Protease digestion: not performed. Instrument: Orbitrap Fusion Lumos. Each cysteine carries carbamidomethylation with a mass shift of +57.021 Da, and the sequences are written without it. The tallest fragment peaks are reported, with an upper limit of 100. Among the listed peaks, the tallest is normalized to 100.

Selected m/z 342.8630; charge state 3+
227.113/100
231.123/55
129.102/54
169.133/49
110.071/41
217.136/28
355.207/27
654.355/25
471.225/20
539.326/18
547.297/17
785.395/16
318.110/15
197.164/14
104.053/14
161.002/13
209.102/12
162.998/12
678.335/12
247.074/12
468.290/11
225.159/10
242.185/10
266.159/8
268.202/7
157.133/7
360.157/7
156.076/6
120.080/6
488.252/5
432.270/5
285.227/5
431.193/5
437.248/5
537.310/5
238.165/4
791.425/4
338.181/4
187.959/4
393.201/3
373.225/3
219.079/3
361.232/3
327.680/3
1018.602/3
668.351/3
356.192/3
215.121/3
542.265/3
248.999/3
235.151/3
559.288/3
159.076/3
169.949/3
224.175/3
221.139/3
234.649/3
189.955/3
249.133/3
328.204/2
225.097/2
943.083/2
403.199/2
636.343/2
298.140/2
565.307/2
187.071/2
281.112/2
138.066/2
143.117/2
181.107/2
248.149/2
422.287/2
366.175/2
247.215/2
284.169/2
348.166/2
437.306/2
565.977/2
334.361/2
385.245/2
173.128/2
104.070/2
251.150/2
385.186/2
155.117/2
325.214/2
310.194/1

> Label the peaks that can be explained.
227.113 y2 | 355.207 y3 | 468.290 y4 | 234.649 y4 2+ | 539.326 y5 | 654.355 y6 | 327.680 y6 2+ | 785.395 y7 | 393.201 y7 2+ | 242.185 b2 | 373.225 b3 | 488.252 b4 | 559.288 b5 | 209.102 y2-H2O | 338.181 y3-NH3 | 636.343 y6-H2O | 224.175 b2-H2O | 225.159 b2-NH3 | 471.225 b4-NH3 | 542.265 b5-NH3 | 159.076 internal DA-CO | 187.071 internal DA | 219.079 internal MD-CO | 238.165 internal KH-CO | 247.074 internal MD | 266.159 internal KH | 318.110 internal MDA | 360.157 internal LMD | 431.193 internal LMDA | 104.053 imm M | 110.071 imm H

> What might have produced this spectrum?
KLMDALKHA (very high)

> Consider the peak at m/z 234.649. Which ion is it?
The ion y4 2+ accounts for m/z 234.649: the last 4 residues (LKHA), charge 2+.